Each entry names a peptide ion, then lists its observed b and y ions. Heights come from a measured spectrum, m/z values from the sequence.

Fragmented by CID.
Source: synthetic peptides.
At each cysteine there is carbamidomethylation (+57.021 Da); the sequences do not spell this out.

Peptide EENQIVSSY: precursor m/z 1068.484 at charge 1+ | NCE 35
356.145, int 9 y3
373.135, int 3 b3
455.214, int 11 y4
501.194, int 9 b4
568.298, int 25 y5
614.278, int 49 b5
696.356, int 59 y6
713.346, int 100 b6
800.378, int 36 b7
810.399, int 7 y7
887.411, int 67 b8
939.442, int 1 y8

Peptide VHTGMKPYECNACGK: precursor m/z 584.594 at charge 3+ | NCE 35
198.106, int 1 b4^2
204.134, int 1 y2
218.105, int 1 y4^2
237.135, int 19 b2
263.626, int 1 b5^2
275.126, int 1 y5^2
338.182, int 3 b3
355.141, int 1 y6^2
364.165, int 1 y3
376.200, int 1 b7^2
395.204, int 1 b4
419.663, int 1 y7^2
435.202, int 1 y4
457.731, int 1 b8^2
501.194, int 1 y8^2
522.253, int 1 b9^2
526.244, int 1 b5
549.721, int 5 y9^2
613.768, int 4 y10^2
654.339, int 1 b6
659.289, int 1 b11^2
679.289, int 2 y11^2
694.808, int 1 b12^2
707.799, int 28 y12^2
709.276, int 7 y6
751.392, int 1 b7
758.323, int 100 y13^2
774.823, int 1 b13^2
803.334, int 3 b14^2
826.853, int 1 y14^2
838.318, int 2 y7
914.455, int 1 b8
1001.382, int 1 y8
1043.498, int 1 b9
1098.434, int 4 y9
1203.529, int 1 b10
1226.529, int 1 y10
1388.609, int 1 b12

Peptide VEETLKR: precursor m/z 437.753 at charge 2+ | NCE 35
175.119, int 11 y1
229.118, int 31 b2
259.176, int 3 y4^2
303.214, int 14 y2
323.698, int 34 y5^2
358.161, int 9 b3
388.219, int 37 y6^2
416.298, int 11 y3
459.209, int 2 b4
517.346, int 46 y4
572.293, int 3 b5
646.388, int 100 y5
700.388, int 1 b6
775.431, int 14 y6

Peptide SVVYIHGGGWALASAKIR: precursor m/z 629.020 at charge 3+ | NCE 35
187.108, int 4 b2
244.171, int 2 y4^2
286.176, int 9 b3
287.687, int 4 y5^2
288.203, int 6 y2
323.206, int 3 y6^2
350.195, int 1 b6^2
379.748, int 4 y7^2
407.216, int 1 b8^2
415.266, int 3 y8^2
416.298, int 6 y3
435.727, int 1 b9^2
449.239, int 9 b4
487.335, int 8 y4
508.306, int 10 y9^2
528.767, int 11 b10^2
562.324, int 8 b5
564.285, int 5 b11^2
565.327, int 13 y11^2
574.367, int 20 y5
593.838, int 47 y12^2
620.827, int 7 b12^2
645.404, int 18 y6
656.346, int 2 b13^2
662.368, int 100 y13^2
699.382, int 9 b6
718.910, int 66 y14^2
756.404, int 3 b7
758.488, int 7 y7
799.428, int 2 b16^2
800.441, int 65 y15^2
813.425, int 2 b8
829.525, int 13 y8
849.976, int 70 y16^2
870.447, int 5 b9
899.510, int 2 y17^2
1015.605, int 2 y9
1056.526, int 3 b10
1072.626, int 1 y10
1127.563, int 8 b11
1129.648, int 2 y11
1186.669, int 2 y12
1240.647, int 1 b12
1323.728, int 1 y13
1398.716, int 1 b14
1436.812, int 1 y14